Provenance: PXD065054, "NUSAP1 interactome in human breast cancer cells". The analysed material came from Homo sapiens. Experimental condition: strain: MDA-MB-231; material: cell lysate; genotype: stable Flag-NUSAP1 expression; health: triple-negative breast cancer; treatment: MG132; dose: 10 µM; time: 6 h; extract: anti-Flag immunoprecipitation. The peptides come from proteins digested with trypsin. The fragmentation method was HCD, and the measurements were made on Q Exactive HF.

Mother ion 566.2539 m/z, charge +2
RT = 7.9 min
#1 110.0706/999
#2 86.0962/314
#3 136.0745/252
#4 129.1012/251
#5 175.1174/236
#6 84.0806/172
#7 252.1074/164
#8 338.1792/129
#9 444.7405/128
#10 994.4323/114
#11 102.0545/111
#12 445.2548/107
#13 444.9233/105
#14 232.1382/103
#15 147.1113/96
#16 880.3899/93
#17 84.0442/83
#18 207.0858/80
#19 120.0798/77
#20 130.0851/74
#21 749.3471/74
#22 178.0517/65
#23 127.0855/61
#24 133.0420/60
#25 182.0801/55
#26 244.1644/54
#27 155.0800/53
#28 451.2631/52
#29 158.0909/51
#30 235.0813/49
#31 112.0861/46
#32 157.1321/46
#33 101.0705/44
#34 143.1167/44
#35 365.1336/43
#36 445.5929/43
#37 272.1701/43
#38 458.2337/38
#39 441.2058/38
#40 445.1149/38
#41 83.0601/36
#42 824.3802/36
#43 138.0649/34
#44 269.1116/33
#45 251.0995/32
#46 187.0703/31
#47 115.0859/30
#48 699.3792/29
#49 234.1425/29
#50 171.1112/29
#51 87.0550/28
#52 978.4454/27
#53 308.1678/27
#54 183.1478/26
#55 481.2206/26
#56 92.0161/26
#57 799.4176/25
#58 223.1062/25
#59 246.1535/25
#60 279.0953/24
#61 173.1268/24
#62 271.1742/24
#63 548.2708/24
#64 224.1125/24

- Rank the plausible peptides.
  1. HNMGSFPEGR	99%

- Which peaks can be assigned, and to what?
  84.0442 (immonium E-H2O), 87.0550 (immonium N), 102.0545 (immonium E), 110.0706 (immonium H), 112.0861 (immonium R-NH3), 120.0798 (immonium F), 158.0909 (y1-NH3+), 175.1174 (y1+), 224.1125 (a2+), 232.1382 (y2+), 235.0813 (b2-NH3+), 252.1074 (b2+), 365.1336 (b3-H2O+), 441.2058 (y4-NH3+), 458.2337 (y4+), 749.3471 (y7+), 880.3899 (y8+), 994.4323 (y9+)

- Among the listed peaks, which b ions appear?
  b2.

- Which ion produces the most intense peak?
  The peak at m/z 110.0706 is immonium H: the immonium ion of histidine.

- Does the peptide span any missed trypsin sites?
  No missed cleavages.